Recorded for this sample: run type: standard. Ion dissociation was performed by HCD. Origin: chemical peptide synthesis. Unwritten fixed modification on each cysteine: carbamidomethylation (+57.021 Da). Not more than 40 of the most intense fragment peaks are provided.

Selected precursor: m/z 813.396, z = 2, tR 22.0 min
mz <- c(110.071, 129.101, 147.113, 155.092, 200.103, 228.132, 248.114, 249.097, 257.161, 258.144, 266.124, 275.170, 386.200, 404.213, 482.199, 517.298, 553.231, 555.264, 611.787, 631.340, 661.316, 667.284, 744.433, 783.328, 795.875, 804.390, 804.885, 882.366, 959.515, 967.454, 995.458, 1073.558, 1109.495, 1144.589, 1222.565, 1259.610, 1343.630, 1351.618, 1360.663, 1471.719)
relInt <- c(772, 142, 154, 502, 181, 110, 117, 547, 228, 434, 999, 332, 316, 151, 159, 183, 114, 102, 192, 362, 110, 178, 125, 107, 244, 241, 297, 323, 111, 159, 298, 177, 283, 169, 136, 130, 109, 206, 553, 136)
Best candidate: HQTDANTNINLEQK - confident, 99%
Modifications: none; Theoretical neutral mass: 1624.7805 Da; Explained intensity: 88%; Precursor neutral mass: 1624.777 Da
Labelled peaks: 110.071 (imm(H)) | 129.101 (y1-H2O) | 147.113 (y1) | 228.132 (int NI) | 248.114 (b2-H2O) | 249.097 (b2-NH3) | 257.161 (y2-H2O) | 258.144 (y2-NH3) | 266.124 (b2) | 275.170 (y2) | 386.200 (y3-H2O) | 404.213 (y3) | 482.199 (b4) | 517.298 (y4) | 553.231 (b5) | 611.787 (b11 2+) | 631.340 (y5) | 667.284 (b6) | 744.433 (y6) | 804.390 (precursor-H2O 2+) | 804.885 (precursor-NH3 2+) | 882.366 (b8) | 959.515 (y8) | 967.454 (a9) | 995.458 (b9) | 1073.558 (y9) | 1109.495 (b10) | 1144.589 (y10) | 1222.565 (b11) | 1259.610 (y11) | 1343.630 (y12-NH3) | 1351.618 (b12) | 1360.663 (y12) | 1471.719 (y13-NH3)